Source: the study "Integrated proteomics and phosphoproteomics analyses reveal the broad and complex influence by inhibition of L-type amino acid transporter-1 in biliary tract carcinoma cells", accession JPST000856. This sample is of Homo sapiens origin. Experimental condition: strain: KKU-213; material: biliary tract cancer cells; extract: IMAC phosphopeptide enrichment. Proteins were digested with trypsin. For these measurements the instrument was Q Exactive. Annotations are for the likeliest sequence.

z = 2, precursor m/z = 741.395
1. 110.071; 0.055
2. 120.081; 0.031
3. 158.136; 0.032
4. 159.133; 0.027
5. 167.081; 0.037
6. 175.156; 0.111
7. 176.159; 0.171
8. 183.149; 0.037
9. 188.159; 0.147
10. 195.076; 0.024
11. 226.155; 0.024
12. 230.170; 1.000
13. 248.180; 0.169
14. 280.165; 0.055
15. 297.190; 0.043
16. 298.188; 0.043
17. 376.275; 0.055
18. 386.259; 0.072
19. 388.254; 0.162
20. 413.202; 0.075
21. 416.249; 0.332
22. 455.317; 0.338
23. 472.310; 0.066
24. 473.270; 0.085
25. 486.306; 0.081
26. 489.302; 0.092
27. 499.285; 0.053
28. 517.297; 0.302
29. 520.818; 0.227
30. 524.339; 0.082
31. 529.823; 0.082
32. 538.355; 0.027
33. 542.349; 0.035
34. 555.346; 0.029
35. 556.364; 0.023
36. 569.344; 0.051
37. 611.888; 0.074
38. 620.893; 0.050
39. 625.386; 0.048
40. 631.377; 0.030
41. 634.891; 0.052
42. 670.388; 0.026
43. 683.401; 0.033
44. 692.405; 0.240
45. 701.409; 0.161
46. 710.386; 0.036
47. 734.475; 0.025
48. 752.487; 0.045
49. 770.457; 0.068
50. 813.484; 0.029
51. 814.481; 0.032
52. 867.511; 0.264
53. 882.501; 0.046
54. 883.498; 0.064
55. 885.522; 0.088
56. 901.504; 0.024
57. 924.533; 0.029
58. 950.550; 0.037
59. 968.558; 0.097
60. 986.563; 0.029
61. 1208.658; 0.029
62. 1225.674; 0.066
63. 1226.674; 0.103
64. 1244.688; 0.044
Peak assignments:
m/z 416.249: b1
m/z 517.297: b2
m/z 486.306: b4^2+
m/z 413.202: y4-H3PO4
m/z 770.457: y5-H3PO4
m/z 867.511: y6-H3PO4
m/z 968.558: y7-H3PO4
m/z 499.285: b2-H2O
m/z 520.818: b5-H3PO4^2+
m/z 569.344: b6-H3PO4^2+
m/z 388.254: a1
m/z 489.302: a2
m/z 692.405: parent-H3PO4^2+
m/z 538.355: int TPK[+229.1629]-H2O
m/z 556.364: int TPK[+229.1629]
m/z 230.170: tag ion
Best candidate: [+229.1629]-WTPK[+229.1629]S[+79.9663]PLD [almost certain, 99%]
Chemical formula: C60[13C]8H107N12[15N]2O20P
Calculated mass: 1480.7733 Da
Matched intensity: 50%
Bonds covered: 3 of 7
Protein's organism: Homo sapiens
Order not fixed by the main ion series: P3-K4, S5-D8